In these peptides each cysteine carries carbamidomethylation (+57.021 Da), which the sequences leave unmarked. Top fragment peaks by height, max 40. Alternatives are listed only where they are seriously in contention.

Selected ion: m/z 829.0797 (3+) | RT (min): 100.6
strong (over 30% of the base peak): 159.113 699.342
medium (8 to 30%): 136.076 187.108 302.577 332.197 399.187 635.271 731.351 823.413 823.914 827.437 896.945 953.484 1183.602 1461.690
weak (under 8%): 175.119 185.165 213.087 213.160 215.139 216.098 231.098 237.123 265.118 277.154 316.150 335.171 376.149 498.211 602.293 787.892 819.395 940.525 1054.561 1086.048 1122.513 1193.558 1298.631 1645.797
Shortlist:
1. SVETYIFALYDENLKPGPGSER, probability 99%
PTMs: none
Molecular formula: C112H169N27O37
Backbone bonds with an ion: 15 of 21
Precursor neutral mass: 2484.217 Da
Residues the ladder does not order: S1-V2, T4-Y5, G17-E21
What each peak is: 136.076 = imm(Y), 159.113 = a2, 175.119 = y1, 187.108 = b2, 213.087 = int ET-18, 216.098 = y4-17^2, 231.098 = int ET, 237.123 = int TY-28, 265.118 = int TY, 277.154 = int YI, 316.150 = b3, 332.197 = int IFA, 399.187 = b4-18, 602.293 = y6, 699.342 = y7, 731.351 = y13^2, 787.892 = y14^2, 823.413 = y15^2, 823.914 = y15^2+i, 827.437 = y8, 896.945 = y16^2, 940.525 = y9, 953.484 = y17^2, 1054.561 = y10, 1183.602 = y11, 1298.631 = y12, 1461.690 = y13

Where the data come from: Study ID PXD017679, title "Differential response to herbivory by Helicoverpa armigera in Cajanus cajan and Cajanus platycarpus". organism=Cajanus cajan. Sample conditions: material: leaf. enzyme=trypsin. Spectra from Q Exactive HF.